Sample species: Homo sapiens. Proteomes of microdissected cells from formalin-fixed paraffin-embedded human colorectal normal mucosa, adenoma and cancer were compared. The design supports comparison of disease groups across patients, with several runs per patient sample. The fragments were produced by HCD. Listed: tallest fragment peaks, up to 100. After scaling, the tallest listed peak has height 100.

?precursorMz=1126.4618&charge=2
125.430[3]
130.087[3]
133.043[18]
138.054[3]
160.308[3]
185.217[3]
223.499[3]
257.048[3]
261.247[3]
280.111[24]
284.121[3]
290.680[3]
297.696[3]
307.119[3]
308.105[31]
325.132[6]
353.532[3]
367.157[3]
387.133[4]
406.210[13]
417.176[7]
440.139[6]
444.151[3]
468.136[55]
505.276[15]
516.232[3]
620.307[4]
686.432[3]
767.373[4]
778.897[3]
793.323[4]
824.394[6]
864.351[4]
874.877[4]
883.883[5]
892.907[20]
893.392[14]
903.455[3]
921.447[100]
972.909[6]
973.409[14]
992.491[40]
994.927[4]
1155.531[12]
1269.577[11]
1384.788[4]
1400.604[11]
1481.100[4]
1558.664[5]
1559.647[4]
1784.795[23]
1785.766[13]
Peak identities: 406.210 y3 | 505.276 y4 | 620.307 y5 | 767.373 y6 | 824.394 y7 | 921.447 y8 | 992.491 y9 | 1155.531 y10 | 1269.577 y11 | 1784.795 y16 | 892.907 y16++ | 972.909 y17++ | 308.105 b2 | 468.136 b3 | 130.087 y1-NH3 | 883.883 y16-H2O++ | 133.043 a1 | 280.111 a2 | 440.139 a3 | 284.121 int PEG | 387.133 int C[+57.0215]PE | 417.176 int PGFD | 444.151 int C[+57.0215]PEG
Top candidate: C[+57.0215]FC[+57.0215]PEGTMNYAPGFDVC[+57.0215]VK [0.99]
Formula: C97H142N24O30S4
Calculated mass: 2250.9207 Da
Error: -5.2 ppm
Bonds covered: 11 of 18
Species: Homo sapiens
Order not shown by the fragments: C1-F2, P4-M8, C17-K19